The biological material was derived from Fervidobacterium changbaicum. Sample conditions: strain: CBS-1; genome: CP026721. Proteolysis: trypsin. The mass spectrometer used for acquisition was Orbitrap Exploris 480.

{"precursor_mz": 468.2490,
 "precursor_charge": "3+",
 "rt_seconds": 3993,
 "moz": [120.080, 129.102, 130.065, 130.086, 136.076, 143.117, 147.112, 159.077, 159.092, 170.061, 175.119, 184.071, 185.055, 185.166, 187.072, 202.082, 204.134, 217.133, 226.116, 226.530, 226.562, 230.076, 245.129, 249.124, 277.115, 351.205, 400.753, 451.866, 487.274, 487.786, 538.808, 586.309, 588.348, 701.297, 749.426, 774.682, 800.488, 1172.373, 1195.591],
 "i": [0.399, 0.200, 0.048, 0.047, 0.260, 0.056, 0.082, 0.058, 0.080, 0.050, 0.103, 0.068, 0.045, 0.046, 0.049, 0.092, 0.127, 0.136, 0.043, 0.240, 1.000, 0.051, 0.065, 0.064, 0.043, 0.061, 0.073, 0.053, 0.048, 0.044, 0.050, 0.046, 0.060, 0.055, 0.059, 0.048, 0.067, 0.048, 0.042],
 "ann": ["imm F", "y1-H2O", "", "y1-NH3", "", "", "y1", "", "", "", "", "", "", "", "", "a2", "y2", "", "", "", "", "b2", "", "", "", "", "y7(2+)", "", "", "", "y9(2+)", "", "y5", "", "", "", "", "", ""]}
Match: NDPFELVIRDGK - fairly high, 95%
PTMs: none; Formula: C62H99N17O20; Calculated mass: 1401.7252 Da; Precursor error: -0.0 ppm; Cleavages seen: 6 of 11; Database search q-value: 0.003; Protein's organism: Fervidobacterium changbaicum; Observed mass: 1401.725 Da; Peptide ends: one end was not made by the enzyme; Order taken from the database: N1-D2, F4-E5, L6-V7, I8-D10